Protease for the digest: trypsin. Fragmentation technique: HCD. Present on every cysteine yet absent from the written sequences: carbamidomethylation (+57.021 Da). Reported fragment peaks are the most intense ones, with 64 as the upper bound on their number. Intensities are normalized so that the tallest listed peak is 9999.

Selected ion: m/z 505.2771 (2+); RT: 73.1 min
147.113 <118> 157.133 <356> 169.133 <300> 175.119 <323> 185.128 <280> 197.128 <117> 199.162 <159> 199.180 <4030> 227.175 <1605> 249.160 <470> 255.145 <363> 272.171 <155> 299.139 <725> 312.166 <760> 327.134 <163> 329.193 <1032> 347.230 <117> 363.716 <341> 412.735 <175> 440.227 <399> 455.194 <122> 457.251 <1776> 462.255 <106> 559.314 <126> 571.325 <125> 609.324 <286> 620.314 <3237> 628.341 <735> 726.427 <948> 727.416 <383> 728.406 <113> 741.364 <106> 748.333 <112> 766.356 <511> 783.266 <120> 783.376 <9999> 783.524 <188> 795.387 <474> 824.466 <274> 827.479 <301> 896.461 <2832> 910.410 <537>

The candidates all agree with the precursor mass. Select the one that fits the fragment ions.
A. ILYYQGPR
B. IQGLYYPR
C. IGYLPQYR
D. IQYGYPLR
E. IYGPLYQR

A, that is, ILYYQGPR.

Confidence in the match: very strong
Peak identities: 783.376: y6+, 199.180: a2+, 620.314: y5+, 896.461: y7+, 457.251: y4+, 227.175: b2+, 329.193: y3+, 312.166: y3-NH3+, 299.139: int(YY-CO), 766.356: y6-NH3+, 440.227: y4-NH3+, 255.145: y2-NH3+, 175.119: y1+, 327.134: int(YY), 272.171: y2+, 455.194: int(YYQ)